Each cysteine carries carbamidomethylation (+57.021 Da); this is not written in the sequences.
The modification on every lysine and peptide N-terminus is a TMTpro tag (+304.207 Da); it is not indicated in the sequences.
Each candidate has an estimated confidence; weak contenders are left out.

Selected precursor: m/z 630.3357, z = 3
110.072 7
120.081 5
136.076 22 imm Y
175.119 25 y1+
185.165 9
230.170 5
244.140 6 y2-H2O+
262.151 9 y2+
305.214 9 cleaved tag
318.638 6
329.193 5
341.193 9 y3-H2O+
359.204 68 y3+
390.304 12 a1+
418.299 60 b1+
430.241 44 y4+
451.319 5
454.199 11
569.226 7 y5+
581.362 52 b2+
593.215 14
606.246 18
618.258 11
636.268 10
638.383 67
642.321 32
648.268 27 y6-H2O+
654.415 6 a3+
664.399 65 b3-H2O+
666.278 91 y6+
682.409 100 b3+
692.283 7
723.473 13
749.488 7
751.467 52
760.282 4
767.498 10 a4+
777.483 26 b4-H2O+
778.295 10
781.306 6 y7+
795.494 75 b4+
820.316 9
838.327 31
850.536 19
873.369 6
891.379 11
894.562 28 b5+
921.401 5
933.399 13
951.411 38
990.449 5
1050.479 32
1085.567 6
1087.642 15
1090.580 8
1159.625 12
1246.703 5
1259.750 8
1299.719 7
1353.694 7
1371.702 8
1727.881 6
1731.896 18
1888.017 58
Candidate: LYTLVLTDPDAPSR, carrying an aluminium ion in place of three protons (+23.958 Da) at an undetermined site, probability 0.90
Organism: Python bivittatus

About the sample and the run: In terms of species, the sample is from Python bivittatus. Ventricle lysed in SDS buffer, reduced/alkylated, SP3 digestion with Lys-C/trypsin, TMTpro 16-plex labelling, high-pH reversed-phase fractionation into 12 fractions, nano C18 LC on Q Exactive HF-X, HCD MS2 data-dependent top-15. Experimental condition: material: heart ventricle tissue; mixed: pooled feeding timepoints (TMT multiplex). Cleavage enzyme: trypsin. The instrument was Q Exactive HF-X. Fragment m/z values are singly charged equivalents where a charge could be assigned, and as recorded otherwise.